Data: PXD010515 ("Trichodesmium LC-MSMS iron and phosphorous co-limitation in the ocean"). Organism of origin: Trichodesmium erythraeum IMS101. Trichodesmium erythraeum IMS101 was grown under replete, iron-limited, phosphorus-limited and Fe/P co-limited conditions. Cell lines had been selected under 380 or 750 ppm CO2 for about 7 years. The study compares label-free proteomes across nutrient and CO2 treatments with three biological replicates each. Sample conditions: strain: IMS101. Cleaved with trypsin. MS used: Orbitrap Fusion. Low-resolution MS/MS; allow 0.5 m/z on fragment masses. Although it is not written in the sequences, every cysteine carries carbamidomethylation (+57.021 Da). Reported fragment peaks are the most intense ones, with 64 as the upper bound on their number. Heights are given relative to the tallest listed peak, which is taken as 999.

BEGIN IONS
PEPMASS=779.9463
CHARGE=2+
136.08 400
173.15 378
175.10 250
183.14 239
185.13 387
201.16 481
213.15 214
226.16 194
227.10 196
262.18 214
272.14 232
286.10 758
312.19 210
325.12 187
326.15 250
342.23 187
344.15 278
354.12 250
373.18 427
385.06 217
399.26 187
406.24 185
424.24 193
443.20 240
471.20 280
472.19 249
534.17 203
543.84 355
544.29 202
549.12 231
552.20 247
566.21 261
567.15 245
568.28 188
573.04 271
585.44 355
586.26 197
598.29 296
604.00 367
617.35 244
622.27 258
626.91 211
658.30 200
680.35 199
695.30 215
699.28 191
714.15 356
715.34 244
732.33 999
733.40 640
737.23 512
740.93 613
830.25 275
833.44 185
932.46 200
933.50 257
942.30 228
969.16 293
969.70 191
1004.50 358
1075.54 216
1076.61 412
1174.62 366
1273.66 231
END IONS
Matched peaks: 732.33 (y6), 1075.54 (y9 +TEL), 1174.62 (y10 +V), 1273.66 (y11 +V), 173.15 (b2 +TA), 286.10 (b3 +I), 385.06 (b4 +V), 585.44 (b6 +VT), 342.23 (y3-18), 471.20 (y4-17), 617.35 (y5-18), 714.15 (b7 or y6-18)
Candidate: TAIVVTELPFQVNK
Certainty: very strong
PTMs: none
Chemical formula: C72H119N17O21
Intensity explained: 24%
Backbone bonds with an ion: 6 of 13
Protein's organism: Trichodesmium erythraeum